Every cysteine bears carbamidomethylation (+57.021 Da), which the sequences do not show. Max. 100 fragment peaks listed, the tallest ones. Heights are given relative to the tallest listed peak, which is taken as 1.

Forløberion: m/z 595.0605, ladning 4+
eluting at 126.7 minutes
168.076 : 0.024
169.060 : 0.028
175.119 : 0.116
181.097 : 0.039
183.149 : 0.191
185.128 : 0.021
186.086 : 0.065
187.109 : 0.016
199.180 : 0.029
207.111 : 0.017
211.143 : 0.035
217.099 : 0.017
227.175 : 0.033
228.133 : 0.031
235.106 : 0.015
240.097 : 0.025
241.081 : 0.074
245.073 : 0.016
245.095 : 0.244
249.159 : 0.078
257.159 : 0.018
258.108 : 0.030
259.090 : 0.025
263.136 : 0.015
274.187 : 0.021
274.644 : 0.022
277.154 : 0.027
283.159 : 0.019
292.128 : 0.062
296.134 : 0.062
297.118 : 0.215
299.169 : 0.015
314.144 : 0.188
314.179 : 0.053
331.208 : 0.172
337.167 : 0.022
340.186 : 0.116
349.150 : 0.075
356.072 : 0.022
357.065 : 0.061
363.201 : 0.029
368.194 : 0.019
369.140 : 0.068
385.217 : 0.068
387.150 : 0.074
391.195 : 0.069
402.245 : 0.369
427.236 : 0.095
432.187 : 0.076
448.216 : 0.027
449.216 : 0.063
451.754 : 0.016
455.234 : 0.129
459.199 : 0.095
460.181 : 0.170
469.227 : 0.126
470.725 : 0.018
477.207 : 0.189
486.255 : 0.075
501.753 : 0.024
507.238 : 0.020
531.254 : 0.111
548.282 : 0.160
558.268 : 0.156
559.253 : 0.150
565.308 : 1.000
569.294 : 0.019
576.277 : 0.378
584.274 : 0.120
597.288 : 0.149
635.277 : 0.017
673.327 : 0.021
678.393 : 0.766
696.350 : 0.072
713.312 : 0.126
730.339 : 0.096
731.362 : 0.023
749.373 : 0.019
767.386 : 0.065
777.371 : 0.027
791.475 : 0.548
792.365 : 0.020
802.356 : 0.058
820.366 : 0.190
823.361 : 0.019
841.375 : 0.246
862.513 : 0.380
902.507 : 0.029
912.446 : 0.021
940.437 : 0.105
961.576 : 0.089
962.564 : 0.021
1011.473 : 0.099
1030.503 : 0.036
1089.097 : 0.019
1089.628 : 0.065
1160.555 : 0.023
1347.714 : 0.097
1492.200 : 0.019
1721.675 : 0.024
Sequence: QGQYVPM[+15.9949]PIEEQVAIIYAGVR
Match confidence: 99%
Modifications: oxidation on M7 | Precursor error: -0.8 ppm | Share of listed intensity explained: 84% | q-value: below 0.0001 | Neutral mass: 2376.213 Da | Order taken from the database: Q1-G2, P8-I9
Fragment ions: y1 = 175.119, y2 = 274.187, y3 = 331.208, y4 = 402.245, y5 = 565.308, y5^2+ = 283.159, y6 = 678.393, y7 = 791.475, y8 = 862.513, y9 = 961.576, y10 = 1089.628, y12 = 1347.714, b2 = 186.086, b3 = 314.144, b4 = 477.207, b5 = 576.277, b6 = 673.327, b7 = 820.366, b9 = 1030.503, y2-17 = 257.159, y3-17 = 314.179, y4-17 = 385.217, y5-17 = 548.282, y5-17^2+ = 274.644, b2-18 = 168.076, b2-17 = 169.060, b3-18 = 296.134, b3-17 = 297.118, b4-18 = 459.199, b4-17 = 460.181, b5-18 = 558.268, b5-17 = 559.253, b7-18 = 802.356, a4 = 449.216, a7 = 792.365, int(PI-28) = 183.149, int(AI) = 185.128, int(II-28) = 199.180, int(YA-28) = 207.111, int(PI) = 211.143, int(PM[+15.9949]-28) = 217.099, int(II) = 227.175, int(QV) = 228.133, int(YA) = 235.106, int(EQ-18) = 240.097, int(EE-18) = 241.081, int(PM[+15.9949]) = 245.095, int(IY-28) = 249.159, int(EQ) = 258.108, int(EE) = 259.090, int(YV) = 263.136, int(IY) = 277.154, int(QY) = 292.128, int(QVA) = 299.169, int(PIE) = 340.186, int(GQY) = 349.150, int(EEQ-18) = 369.140, int(EEQ) = 387.150, int(QYV) = 391.195, int(GQYV) = 448.216, int(PM[+15.9949]PI) = 455.234, int(PIEE) = 469.227, int(PM[+15.9949]PIE) = 584.274, int(PIEEQ) = 597.288, int(PIEEQV) = 696.350, int(PM[+15.9949]PIEE) = 713.312

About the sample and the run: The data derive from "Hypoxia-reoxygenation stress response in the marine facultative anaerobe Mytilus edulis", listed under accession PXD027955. Material from Mytilus edulis was analysed. Conditions of this sample: material: digestive gland mitochondria; extract: phosphoprotein enrichment; treatment: normoxic control. Enzyme: trypsin. The data come from Q Exactive.